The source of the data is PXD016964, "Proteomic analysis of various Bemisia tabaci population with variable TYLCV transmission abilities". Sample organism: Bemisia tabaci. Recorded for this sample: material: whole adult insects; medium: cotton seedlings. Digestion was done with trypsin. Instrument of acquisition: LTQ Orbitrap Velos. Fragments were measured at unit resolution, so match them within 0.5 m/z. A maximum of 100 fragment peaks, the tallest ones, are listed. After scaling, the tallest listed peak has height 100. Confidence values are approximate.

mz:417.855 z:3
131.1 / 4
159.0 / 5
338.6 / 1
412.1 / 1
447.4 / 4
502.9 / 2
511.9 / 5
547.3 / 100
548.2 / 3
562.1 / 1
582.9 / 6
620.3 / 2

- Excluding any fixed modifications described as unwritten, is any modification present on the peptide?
  Yes; methylthio (MMTS) blocking on C10.

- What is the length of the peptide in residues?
  Its length is 11 residues.

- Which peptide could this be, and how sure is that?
  - SAAEFAIEHC(mmts)K	99%

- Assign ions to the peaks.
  {"a2": 131.1, "b2": 159.0, "y7²⁺": 447.4, "y8-H2O²⁺": 502.9, "y8²⁺": 511.9, "y9²⁺": 547.3, "y10²⁺": 582.9}

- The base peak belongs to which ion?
  That peak, m/z 547.3, is y9²⁺: the last 9 residues (AEFAIEHCK), charge 2+.